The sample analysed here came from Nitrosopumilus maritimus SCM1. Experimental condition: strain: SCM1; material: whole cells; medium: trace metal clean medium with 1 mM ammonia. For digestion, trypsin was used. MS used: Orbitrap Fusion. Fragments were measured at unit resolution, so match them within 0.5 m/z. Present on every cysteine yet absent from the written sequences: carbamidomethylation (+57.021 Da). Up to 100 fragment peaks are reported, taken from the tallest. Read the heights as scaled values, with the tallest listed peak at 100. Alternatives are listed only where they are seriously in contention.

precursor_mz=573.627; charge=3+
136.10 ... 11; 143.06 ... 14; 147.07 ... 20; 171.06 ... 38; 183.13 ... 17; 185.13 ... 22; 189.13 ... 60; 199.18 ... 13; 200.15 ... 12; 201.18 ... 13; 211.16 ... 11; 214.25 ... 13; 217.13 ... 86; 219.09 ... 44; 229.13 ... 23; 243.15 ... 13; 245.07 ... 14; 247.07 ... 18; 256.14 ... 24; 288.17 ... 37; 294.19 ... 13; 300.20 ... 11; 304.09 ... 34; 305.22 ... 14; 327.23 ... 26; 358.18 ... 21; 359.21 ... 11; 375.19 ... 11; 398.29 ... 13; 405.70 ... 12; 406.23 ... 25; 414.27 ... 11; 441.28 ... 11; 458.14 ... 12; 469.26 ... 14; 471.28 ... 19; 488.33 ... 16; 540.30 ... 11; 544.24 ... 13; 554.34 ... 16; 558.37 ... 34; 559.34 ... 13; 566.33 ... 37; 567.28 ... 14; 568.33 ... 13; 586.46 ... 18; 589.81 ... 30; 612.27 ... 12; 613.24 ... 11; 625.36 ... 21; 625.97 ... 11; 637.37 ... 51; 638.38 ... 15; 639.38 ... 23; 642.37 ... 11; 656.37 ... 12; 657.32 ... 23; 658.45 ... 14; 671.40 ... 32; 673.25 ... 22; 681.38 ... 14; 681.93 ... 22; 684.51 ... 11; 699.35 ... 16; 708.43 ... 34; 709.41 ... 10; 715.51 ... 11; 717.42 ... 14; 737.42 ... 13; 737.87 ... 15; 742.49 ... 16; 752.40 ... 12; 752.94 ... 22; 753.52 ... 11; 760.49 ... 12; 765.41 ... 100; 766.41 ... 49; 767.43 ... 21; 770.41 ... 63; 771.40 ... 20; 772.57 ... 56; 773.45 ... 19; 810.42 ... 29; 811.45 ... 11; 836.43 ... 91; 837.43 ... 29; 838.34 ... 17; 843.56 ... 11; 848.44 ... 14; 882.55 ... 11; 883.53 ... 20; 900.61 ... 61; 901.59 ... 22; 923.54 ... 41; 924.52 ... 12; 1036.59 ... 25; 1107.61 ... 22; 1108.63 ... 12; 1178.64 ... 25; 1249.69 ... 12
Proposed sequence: LDEILDAIAGAACTGTK - high, 99%
Mods: only the fixed ones | Molecular formula: C72H123N19O27S | Monoisotopic mass: 1717.8557 Da | Matched intensity: 36% | Bonds covered: 12 of 16 | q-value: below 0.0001 | Taxon: Nitrosopumilus maritimus | Stretches of unproven order: L1-D2, L5-A7, G15-T16
Marked peaks: 147.07: y1 | 305.22: y3 | 406.23: y4 | 566.33: y5 | 637.37: y6 | 708.43: y7 | 765.41: y8 | 836.43: y9 | 229.13: b2 | 358.18: b3 | 471.28: b4 | 770.41: b7 | 883.53: b8 | 657.32: b13++ | 288.17: y3-NH3 | 211.16: b2-H2O | 752.40: b7-H2O | 201.18: a2 | 671.40: a6 | 742.49: a7 | 681.38: y14++ or b6-H2O | 567.28: y5 isotope | 638.38: y6 isotope | 709.41: y7 isotope | 766.41: y8 isotope | 771.40: b7 isotope | 837.43: y9 isotope